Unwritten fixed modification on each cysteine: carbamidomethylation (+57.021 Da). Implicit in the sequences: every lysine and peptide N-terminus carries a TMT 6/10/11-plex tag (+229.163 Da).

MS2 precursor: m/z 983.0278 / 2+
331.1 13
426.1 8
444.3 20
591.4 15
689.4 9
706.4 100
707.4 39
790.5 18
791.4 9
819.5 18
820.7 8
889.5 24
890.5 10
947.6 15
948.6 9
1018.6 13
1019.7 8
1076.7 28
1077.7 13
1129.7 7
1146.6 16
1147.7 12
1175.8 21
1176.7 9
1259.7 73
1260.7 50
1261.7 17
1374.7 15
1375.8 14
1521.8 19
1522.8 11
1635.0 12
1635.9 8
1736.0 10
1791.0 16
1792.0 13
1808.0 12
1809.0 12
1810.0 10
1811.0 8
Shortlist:
1. TLFDLQEVTAQISDR: confident
Modifications: only the fixed ones
Elemental formula: C83[13C]4H142N21[15N]O29
Monoisotopic mass: 1964.0418 Da
Explained intensity: 88%
Labelled peaks: 444.3 (b2), 591.4 (b3), 689.4 (y6), 706.4 (b4), 707.4 (b4 13C), 790.5 (y7), 791.4 (y7 13C), 819.5 (b5), 820.7 (b5 13C), 889.5 (y8), 890.5 (y8 13C), 947.6 (b6), 948.6 (b6 13C), 1018.6 (y9), 1019.7 (y9 13C), 1076.7 (b7), 1077.7 (b7 13C), 1129.7 (y10-17), 1146.6 (y10), 1147.7 (y10 13C), 1175.8 (b8), 1176.7 (b8 13C), 1259.7 (y11), 1260.7 (y11 13C), 1374.7 (y12), 1375.8 (y12 13C), 1521.8 (y13), 1522.8 (y13 13C), 1635.0 (y14), 1635.9 (y14 13C), 1791.0 (b14), 1792.0 (b14 13C)

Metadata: organism=Pelagomonas calceolata. The study examines how the marine pelagophyte Pelagomonas calceolata acclimates to combined iron and light limitation. Cultures grown at high or low light and iron replete, deplete, or iron-resupplied were sampled at day and night for TMT-labelled proteomics, pooled into five TMT 10-plex sets with internal reference channels and fractionated by high-pH chromatography. The sample: strain: CCMP1756; material: cells; medium: Aquil synthetic seawater; mixed conditions: iron replete, deplete and resupply at high and low light, day and night, plus pooled reference; fraction: 3. Proteins were cut into peptides with trypsin. The measurements used LTQ Orbitrap Velos as the mass spectrometer and CID for fragmentation. The fragment scans are low resolution (about ±0.5 m/z).